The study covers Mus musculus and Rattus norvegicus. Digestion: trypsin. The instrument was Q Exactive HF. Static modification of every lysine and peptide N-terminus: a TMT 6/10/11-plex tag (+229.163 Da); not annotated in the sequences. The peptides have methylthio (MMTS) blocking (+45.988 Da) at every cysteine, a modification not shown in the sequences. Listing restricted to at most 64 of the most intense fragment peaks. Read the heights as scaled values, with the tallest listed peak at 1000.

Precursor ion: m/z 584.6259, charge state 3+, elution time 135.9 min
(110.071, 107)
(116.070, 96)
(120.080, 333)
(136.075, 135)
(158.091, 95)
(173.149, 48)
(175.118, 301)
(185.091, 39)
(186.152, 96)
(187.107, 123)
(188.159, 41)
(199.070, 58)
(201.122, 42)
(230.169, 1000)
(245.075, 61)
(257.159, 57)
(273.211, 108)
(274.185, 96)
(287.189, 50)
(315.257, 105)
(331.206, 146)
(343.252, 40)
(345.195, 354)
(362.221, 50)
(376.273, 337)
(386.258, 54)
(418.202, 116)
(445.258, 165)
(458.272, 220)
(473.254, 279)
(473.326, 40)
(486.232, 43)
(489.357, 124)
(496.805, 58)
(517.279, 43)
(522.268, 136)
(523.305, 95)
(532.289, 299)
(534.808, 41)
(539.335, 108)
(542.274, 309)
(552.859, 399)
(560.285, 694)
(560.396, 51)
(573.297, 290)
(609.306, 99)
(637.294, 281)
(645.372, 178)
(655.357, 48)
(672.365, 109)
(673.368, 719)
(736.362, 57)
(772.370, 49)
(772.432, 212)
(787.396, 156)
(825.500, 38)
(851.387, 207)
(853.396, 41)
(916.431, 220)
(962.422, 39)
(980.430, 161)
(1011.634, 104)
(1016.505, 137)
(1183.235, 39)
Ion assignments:
y1 +R	175.118
y2 +V	274.185
y4 +TM(ox)	522.268
y5 +D	637.294
y6 +V	736.362
y7 +D	851.387
y8 +E	980.430
b1 +D	345.195
b2 +Q	473.254
b3 +S	560.285
b4 +L	673.368
b5 +V	772.432
b7 +ED	1016.505
y1-NH3	158.091
y2-NH3	257.159
y4-CH4SO	458.272
y5-CH4SO	573.297
y6-CH4SO	672.365
y8-CH4SO	916.431
y8-H2O	962.422
b3-H2O	542.274
b4-H2O	655.357
a2	445.258
a3	532.289
a4	645.372
internal-SL	201.122
internal-ED	245.075
whole tag	230.169
Leading candidate: DQSLVEDVDTM(ox)VR
Reliability: almost certain, 99%
Elemental formula: C69[13C]4H123N18[15N]O28S; Theoretical neutral mass: 1750.8610 Da; Mass error: -2.9 ppm; Intensity explained: 65%; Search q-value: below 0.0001; Order taken from the database: T10-M11